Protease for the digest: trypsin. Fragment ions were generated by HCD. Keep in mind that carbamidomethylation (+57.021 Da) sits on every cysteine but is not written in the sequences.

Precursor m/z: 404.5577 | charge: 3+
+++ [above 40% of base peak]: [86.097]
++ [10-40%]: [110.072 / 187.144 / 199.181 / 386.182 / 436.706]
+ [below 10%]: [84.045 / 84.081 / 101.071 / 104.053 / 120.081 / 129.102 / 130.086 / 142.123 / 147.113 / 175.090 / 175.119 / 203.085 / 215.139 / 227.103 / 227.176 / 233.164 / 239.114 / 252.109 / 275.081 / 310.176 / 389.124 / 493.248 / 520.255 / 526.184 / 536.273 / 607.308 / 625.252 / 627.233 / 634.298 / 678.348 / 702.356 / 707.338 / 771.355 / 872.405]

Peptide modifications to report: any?
No modification to report.

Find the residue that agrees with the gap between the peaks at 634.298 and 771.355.
Delta = 137.057; match: histidine (H) (residue mass 137.059).

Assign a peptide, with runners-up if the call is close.
LIITHNCNVK (very high)

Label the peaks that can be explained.
y1: 147.113
y4: 520.255
y5: 634.298
y6: 771.355
y6(2+): 386.182
y7: 872.405
y7(2+): 436.706
y8(2+): 493.248
b2: 227.176
y1-18: 129.102
y1-17: 130.086
a2: 199.181
internal IT-28: 187.144
internal IT: 215.139
internal TH: 239.114
internal HN: 252.109
internal NC: 275.081
internal NCN: 389.124
internal HNCN: 526.184
Imm-K-17: 84.081
Imm-L/I: 86.097
Imm-H: 110.072

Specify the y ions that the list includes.
y1, y4, y5, y6, y7 and y8.

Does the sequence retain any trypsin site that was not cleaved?
The peptide contains none.

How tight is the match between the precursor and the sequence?
The error is +1.7 ppm, given a calculated m/z of 404.5570.

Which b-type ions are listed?
b2.